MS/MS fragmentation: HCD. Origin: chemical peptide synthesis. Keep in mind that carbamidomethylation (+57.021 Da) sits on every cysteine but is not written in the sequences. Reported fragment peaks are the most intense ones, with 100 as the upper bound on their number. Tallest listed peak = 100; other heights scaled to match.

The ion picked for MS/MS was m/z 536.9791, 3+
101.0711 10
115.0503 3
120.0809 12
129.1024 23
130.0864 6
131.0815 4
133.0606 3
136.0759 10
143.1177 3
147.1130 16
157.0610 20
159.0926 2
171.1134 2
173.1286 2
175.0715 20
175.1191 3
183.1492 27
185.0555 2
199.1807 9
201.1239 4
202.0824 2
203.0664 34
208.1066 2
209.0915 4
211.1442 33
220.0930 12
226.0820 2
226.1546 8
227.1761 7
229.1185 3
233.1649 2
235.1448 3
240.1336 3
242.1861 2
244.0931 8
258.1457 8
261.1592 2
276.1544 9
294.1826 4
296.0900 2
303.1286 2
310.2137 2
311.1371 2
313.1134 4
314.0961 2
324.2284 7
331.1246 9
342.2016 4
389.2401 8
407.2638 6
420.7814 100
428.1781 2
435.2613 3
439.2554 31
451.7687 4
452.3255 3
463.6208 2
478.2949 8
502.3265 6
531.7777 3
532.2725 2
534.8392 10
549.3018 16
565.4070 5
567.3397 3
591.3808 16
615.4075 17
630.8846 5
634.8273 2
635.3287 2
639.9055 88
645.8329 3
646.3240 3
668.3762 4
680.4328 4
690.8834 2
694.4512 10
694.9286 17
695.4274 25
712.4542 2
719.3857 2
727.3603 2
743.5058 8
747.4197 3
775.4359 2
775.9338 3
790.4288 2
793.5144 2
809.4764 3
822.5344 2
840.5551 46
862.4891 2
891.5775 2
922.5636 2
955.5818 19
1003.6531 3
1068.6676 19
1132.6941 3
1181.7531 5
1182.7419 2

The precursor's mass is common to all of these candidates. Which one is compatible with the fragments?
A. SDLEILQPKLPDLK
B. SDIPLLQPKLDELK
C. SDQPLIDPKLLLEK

C
Matched ions (b and y): 2 for A, 3 for B and 18 for C.

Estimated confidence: 0.99
Ion assignments: 147.1130: y(1); 276.1544: y(2); 389.2401: y(3); 502.3265: y(4); 615.4075: y(5); 743.5058: y(6); 840.5551: y(7); 420.7814: y(7)(2+); 955.5818: y(8); 478.2949: y(8)(2+); 1068.6676: y(9); 534.8392: y(9)(2+); 1181.7531: y(10); 591.3808: y(10)(2+); 639.9055: y(11)(2+); 203.0664: b(2); 331.1246: b(3); 428.1781: b(4); 129.1024: y(1)-H2O; 130.0864: y(1)-NH3; 258.1457: y(2)-H2O; 694.9286: y(12)-H2O(2+); 695.4274: y(12)-NH3(2+); 185.0555: b(2)-H2O; 313.1134: b(3)-H2O; 314.0961: b(3)-NH3; 175.0715: a(2); 303.1286: a(3); 183.1492: int(PL-CO); 199.1807: int(LI-CO); 201.1239: int(ID-CO); 211.1442: int(PL); 226.1546: int(PK); 227.1761: int(LI); 229.1185: int(ID); 242.1861: int(KL); 244.0931: int(DQ); 324.2284: int(PLI); 342.2016: int(LID); 439.2554: int(PLID); 452.3255: int(PKLL); 565.4070: int(PKLLL); 694.4512: int(PKLLLE); 101.0711: imm. Q